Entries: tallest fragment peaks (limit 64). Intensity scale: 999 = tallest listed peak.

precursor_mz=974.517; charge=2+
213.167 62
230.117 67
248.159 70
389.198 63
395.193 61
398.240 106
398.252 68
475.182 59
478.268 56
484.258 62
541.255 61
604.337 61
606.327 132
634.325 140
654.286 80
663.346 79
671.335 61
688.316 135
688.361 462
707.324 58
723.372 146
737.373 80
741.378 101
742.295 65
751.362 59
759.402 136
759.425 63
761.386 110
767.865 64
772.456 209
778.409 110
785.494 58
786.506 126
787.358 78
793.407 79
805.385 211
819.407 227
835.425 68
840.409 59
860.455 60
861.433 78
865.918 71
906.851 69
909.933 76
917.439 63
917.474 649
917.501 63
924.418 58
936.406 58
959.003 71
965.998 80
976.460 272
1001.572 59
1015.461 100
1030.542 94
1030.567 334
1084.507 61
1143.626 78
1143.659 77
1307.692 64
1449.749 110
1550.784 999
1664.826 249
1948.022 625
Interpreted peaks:
248.159  y2
398.240  b4
478.268  b5-NH3
634.325  int. PM[Oxidation]YIL
671.335  y6-NH3
688.361  y6
741.378  y7-H2O
759.402  y7
805.385  b7
860.455  y8
917.474  y9
965.998  p-NH3²⁺
1030.542  y10
1143.626  y11
1550.784  y14
1664.826  y15
1948.022  p
Matches: {"VLANPM[Oxidation]YILGTAPNTQTK": 0.99}
Elemental formula: C86H142N22O27S
Calculated mass: 1947.0135 Da
Matched intensity: 49%
Bond coverage: 9 of 17
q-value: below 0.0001
From protein: Protein OS-9 homolog (yos9, Q9UTC8)
Residues: 163-180
Observed mass: 1947.019 Da

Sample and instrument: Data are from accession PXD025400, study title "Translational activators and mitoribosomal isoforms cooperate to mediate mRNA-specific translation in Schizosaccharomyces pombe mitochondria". Species of origin: Schizosaccharomyces pombe 927. Sample conditions: material: mitochondria; extract: anti-cMyc immunoprecipitate. The peptides result from digestion with trypsin. Spectra from timsTOF Pro.